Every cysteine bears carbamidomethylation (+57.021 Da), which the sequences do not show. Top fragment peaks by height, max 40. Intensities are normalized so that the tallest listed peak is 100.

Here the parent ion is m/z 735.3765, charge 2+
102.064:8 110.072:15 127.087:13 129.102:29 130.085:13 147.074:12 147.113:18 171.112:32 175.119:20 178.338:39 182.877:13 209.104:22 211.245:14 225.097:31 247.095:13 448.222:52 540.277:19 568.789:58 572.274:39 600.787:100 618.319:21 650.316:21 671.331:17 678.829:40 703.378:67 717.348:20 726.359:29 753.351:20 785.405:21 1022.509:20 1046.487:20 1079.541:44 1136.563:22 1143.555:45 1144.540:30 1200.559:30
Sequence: IGVGPSSSHTVGPM[Oxidation]K
Posterior probability: 0.99
Formula: C62H104N18O21S
Monoisotopic mass: 1468.7344 Da
Precursor error: +2.7 ppm
Intensity explained: 77%
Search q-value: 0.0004
Protein match: L-serine dehydratase (VC_1300, Q9KSF6)
Protein's organism: Vibrio cholerae
Residues whose order the peaks leave open: H9-V11, P13-M14
Peak labels:
147.113 y1
448.222 y4
785.405 y7
1046.487 y10
1143.555 y11
572.274 y11++
1200.559 y12
600.787 y12++
650.316 y13++
678.829 y14++
171.112 b2
1022.509 b11
1079.541 b12
540.277 b12++
129.102 y1-H2O
130.085 y1-NH3
1136.563 y12-CH4SO
568.789 y12-CH4SO++
618.319 y13-CH4SO++
703.378 precursor-CH4SO++
726.359 precursor-H2O++
225.097 int SH
110.072 H immonium

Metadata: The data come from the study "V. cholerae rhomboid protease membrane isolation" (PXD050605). The biological source of the sample is Vibrio cholerae O1 biovar El Tor str. N16961. The sample: strain: N16961; material: membrane fraction; fraction: gel band 10. Digestion was done with trypsin. The mass spectrometer used for acquisition was Orbitrap Fusion Lumos.